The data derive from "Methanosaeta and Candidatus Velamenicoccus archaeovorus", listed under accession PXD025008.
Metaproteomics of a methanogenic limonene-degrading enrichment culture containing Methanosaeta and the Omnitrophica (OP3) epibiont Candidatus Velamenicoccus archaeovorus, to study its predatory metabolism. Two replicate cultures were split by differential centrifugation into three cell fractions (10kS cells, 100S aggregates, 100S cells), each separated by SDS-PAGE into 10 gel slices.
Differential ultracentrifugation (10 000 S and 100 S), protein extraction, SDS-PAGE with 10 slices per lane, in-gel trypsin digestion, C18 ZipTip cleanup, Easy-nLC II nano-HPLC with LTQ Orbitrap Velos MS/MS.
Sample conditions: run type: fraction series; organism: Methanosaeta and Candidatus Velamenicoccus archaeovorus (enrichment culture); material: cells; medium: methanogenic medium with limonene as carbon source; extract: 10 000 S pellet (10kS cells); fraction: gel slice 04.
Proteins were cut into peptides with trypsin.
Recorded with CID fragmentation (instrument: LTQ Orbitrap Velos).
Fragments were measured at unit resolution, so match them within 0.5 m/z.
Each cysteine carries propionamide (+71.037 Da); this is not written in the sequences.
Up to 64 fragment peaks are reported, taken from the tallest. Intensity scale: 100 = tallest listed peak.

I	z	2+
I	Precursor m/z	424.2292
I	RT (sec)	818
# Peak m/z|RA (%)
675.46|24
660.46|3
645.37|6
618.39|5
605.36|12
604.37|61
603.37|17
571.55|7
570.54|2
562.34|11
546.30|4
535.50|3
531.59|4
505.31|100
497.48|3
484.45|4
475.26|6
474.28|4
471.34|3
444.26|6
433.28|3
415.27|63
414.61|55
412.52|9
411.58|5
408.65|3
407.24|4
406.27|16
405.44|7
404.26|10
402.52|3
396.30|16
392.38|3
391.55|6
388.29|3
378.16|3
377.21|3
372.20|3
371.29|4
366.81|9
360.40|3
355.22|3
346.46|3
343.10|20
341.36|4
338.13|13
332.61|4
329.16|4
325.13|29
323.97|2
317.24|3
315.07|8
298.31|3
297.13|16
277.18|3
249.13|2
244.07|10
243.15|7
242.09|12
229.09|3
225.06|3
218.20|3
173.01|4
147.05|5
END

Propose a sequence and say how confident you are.
GDAVTSVAK (confidence 99%)

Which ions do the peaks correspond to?
505.31 y5
415.27 precursor-H2O++
604.37 y6
325.13 b4-H2O
675.46 y7
343.10 b4
338.13 y7++
605.36 y6 13C
404.26 y4
244.07 b3
444.26 b5
147.05 y1
173.01 b2
317.24 y3
218.20 y2

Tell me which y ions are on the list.
y1, y2, y3, y4, y5, y6 and y7.